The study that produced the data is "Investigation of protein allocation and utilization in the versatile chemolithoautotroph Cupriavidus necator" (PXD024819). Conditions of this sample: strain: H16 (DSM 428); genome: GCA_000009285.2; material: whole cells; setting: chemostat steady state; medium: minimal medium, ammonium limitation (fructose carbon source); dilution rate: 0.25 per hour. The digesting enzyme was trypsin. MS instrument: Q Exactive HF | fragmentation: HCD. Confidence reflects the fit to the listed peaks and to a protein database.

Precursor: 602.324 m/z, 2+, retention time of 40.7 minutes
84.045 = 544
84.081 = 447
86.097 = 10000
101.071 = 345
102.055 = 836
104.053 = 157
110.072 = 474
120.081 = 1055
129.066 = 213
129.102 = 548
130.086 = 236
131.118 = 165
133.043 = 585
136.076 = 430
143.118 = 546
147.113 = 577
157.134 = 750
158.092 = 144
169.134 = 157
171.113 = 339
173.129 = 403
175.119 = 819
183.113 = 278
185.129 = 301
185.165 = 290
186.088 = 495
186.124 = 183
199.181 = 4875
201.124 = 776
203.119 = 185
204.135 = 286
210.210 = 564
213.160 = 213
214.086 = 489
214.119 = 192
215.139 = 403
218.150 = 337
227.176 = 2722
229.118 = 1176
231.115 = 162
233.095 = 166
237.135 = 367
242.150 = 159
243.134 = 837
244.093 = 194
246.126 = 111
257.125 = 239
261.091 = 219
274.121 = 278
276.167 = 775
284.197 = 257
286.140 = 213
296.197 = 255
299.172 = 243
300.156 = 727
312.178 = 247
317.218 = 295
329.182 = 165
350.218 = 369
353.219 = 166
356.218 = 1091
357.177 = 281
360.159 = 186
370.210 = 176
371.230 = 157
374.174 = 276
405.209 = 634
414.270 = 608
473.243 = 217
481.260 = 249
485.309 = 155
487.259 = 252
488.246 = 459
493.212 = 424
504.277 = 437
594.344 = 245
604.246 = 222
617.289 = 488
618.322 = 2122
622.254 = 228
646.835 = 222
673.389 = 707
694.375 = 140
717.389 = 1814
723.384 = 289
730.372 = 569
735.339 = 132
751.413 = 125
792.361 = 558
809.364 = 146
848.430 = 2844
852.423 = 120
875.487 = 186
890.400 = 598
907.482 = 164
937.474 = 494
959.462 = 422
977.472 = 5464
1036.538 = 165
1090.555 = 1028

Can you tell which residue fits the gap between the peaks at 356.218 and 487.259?
Difference 131.041, in line with methionine (M) (residue mass 131.040).

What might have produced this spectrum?
1. ILEMVNVTER, probability 0.99

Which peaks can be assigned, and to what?
84.045 imm E-H2O; 86.097 imm L/I; 102.055 imm E; 104.053 imm M; 158.092 y1-NH3; 173.129 int VT-CO; 175.119 y1; 183.113 int VT-H2O; 186.124 int VN-CO; 199.181 a2; 201.124 int VT; 203.119 int MV-CO; 214.119 int VN; 215.139 int LE-CO; 227.176 b2; 231.115 int MV; 233.095 int EM-CO; 243.134 int LE; 261.091 int EM; 356.218 b3; 360.159 int EMV; 374.174 int LEM; 405.209 y3; 473.243 int LEMV; 487.259 b4; 504.277 y4; 618.322 y5; 717.389 y6; 848.430 y7; 959.462 y8-H2O; 977.472 y8; 1090.555 y9

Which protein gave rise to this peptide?
Lon protease (lon, Q0KBK2), residues 187 to 196.

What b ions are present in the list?
b2, b3 and b4.

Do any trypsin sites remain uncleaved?
It has none.